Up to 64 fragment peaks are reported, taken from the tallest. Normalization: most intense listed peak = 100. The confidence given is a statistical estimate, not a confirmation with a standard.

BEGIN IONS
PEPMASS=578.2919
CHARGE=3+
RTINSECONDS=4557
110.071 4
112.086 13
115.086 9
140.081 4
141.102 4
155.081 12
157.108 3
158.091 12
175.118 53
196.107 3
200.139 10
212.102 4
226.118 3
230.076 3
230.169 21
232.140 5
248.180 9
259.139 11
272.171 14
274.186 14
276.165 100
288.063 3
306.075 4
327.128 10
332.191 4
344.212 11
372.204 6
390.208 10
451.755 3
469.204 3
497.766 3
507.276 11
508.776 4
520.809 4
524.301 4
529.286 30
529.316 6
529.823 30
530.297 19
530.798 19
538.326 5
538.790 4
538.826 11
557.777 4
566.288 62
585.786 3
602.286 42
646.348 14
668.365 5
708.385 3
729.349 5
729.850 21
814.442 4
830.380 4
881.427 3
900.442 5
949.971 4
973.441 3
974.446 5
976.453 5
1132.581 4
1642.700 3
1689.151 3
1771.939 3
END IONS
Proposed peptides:
- (tmt)-NYRPAANDPNDTR 99%
Calculated monoisotopic mass: 1731.8491 Da
Explained intensity: 56%
Bond coverage: 8 of 12
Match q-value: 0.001
Precursor neutral mass: 1731.854 Da
Fragment assignments:
imm. R-NH3: 112.09
y1-H2O: 157.11
y1-NH3: 158.09
y1: 175.12
internal-PN: 212.10
internal-ND: 230.08
intact tag: 230.17
y2-NH3: 259.14
y2: 276.17
internal-NDP: 327.13
b3++: 332.19
b1: 344.21
b4-NH3++: 372.20
b6++: 451.76
internal-PAAND: 469.20
b2: 507.28
b7++: 508.78
b8-NH3++: 557.78
b8++: 566.29
y5: 602.29
b3-NH3: 646.35
b11++: 729.35
b5-NH3: 814.44

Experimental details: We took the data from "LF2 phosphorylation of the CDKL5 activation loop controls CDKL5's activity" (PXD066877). Species sampled: Chlamydomonas reinhardtii. Experimental condition: method: TMT 6-plex, Q Exactive Plus. The digestion used trypsin. The data were collected using HCD fragmentation.